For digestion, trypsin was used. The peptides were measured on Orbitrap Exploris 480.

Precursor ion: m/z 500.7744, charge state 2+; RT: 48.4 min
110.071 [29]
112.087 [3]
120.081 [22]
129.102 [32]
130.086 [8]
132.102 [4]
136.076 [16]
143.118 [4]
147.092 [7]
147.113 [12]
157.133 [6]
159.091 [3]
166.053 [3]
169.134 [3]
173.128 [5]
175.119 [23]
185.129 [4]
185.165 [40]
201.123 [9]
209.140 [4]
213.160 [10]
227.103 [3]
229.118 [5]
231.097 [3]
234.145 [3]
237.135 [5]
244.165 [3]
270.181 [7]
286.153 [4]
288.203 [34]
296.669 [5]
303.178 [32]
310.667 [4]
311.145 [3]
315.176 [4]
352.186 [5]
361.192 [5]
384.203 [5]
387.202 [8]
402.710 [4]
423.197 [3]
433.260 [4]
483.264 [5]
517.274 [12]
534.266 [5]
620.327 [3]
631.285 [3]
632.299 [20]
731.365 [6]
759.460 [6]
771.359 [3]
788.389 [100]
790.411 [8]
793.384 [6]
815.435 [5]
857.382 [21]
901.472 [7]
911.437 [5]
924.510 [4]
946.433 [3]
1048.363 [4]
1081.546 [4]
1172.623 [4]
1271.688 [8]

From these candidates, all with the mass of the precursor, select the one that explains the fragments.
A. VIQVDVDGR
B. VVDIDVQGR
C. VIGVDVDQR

C, i.e. VIGVDVDQR.

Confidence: 0.99
Peaks accounted for: 788.389 = y7, 185.165 = a2, 303.178 = y2, 175.119 = y1, 632.299 = y5, 517.274 = y4, 213.160 = b2, 270.181 = b3, 901.472 = y8, 731.365 = y6, 286.153 = y2-NH3, 771.359 = y7-NH3, 112.087 = imm(R-NH3)